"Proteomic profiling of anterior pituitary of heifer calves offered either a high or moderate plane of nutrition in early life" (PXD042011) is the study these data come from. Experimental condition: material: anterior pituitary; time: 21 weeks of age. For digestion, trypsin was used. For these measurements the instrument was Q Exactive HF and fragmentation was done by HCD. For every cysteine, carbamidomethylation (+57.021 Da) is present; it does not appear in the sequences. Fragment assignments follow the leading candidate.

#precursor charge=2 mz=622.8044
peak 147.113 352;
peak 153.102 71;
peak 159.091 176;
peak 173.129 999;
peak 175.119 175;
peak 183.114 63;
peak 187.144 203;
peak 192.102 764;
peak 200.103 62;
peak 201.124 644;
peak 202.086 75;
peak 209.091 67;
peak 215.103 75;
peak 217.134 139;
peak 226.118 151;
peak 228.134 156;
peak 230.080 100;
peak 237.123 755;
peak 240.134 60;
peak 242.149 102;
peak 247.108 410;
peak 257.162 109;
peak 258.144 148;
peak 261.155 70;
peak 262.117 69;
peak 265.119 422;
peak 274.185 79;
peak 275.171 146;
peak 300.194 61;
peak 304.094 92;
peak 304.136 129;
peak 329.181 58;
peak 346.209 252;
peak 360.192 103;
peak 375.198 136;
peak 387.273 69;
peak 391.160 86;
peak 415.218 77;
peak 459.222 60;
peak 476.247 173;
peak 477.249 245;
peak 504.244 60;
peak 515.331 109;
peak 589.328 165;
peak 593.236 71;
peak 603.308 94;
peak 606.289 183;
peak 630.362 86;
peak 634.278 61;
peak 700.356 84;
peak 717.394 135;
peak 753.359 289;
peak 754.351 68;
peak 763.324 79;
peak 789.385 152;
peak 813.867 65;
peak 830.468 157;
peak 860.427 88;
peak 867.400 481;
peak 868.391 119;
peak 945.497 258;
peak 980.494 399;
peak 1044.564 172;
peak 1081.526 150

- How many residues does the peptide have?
  Length: 10 residues.

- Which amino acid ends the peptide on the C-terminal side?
  Lysine, written K.

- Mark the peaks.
  147.113 [y(1)], 237.123 [a(2)], 247.108 [b(2)-18], 257.162 [y(2)-18], 258.144 [y(2)-17], 265.119 [b(2)], 275.171 [y(2)], 329.181 [y(3)-17], 346.209 [y(3)], 360.192 [b(3)-18], 391.160 [internal NFE], 477.249 [y(4)], 504.244 [internal LNFE], 606.289 [y(5)], 753.359 [y(6)], 867.400 [y(7)], 980.494 [y(8)], 1081.526 [y(9)]

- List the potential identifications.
  YTLNFEMAQK
Confidence: very strong, 99%
Could also be: none in contention
Likely co-fragmented peptide: SLVDLQLTNNK/2 at m/z 622.85, with 201.124 [b(2)], 261.155 [y(2)], 300.194 [b(3)], 375.198 [y(3)], 415.218 [b(4)], 476.247 [y(4)], 589.328 [y(5)], 830.468 [y(7)], 945.497 [y(8)], 1044.564 [y(9)]